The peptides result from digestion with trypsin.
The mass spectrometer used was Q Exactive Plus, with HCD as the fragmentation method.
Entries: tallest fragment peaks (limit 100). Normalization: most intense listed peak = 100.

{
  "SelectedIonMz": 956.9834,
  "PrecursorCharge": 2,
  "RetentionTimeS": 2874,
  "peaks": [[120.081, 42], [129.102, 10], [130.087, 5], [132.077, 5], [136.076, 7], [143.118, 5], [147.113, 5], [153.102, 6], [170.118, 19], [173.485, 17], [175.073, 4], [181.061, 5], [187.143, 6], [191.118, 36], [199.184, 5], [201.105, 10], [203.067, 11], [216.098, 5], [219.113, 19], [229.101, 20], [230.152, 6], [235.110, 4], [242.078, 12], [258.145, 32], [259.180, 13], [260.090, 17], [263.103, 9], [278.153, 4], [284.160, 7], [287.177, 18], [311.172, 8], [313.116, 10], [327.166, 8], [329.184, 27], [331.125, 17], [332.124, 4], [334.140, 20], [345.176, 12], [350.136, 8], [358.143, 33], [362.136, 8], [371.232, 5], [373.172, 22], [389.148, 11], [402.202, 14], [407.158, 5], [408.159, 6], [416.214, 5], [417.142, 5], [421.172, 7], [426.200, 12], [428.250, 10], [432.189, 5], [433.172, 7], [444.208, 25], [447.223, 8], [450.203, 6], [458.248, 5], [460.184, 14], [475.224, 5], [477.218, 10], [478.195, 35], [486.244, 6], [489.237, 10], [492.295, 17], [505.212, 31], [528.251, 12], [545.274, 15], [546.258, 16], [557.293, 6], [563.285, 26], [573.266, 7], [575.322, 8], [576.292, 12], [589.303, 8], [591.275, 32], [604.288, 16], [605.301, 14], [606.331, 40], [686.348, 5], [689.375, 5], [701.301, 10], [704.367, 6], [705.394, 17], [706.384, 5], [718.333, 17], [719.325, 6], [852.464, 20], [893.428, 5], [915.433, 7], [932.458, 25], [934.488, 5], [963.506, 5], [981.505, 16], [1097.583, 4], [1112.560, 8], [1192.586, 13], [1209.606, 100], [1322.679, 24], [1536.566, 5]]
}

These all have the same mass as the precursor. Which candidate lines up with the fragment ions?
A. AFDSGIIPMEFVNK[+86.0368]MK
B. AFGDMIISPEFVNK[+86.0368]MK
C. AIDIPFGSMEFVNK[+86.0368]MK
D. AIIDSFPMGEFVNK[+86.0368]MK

It's A: AFDSGIIPMEFVNK[+86.0368]MK. b and y ions that find a matching peak: 18 for A, 9 for B, 9 for C and 8 for D.

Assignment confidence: probable, 90%
Fragment annotation:
- y1, 147.113
- y2, 278.153
- y3, 492.295
- y4, 606.331
- y5, 705.394
- y6, 852.464
- y7, 981.505
- y8, 1112.560
- y9, 1209.606
- y9^2+, 605.301
- y10, 1322.679
- b2, 219.113
- b3, 334.140
- b4, 421.172
- b5, 478.195
- b6, 591.275
- b7, 704.367
- b9, 932.458
- y1-H2O, 129.102
- y1-NH3, 130.087
- y4-NH3, 589.303
- y7-H2O, 963.506
- y9-NH3, 1192.586
- b2-H2O, 201.105
- b5-H2O, 460.184
- b6-H2O, 573.266
- b7-H2O, 686.348
- a2, 191.118
- a6, 563.285
- internal DS-CO, 175.073
- internal DS, 203.067
- internal PM, 229.101
- internal FD-CO, 235.110
- internal DSG-H2O, 242.078
- internal SGI, 258.145
- internal DSG, 260.090
- internal FD, 263.103
- internal NK[+86.0368], 329.184
- internal FDS-H2O, 332.124
- internal FDS, 350.136
- internal PME, 358.143
- internal SGII, 371.232
- internal DSGI, 373.172
- internal FDSG, 407.158
- internal MEF, 408.159
- internal VNK[+86.0368], 428.250
- internal PMEF, 505.212
- internal FVNK[+86.0368], 575.322
- Imm-F, 120.081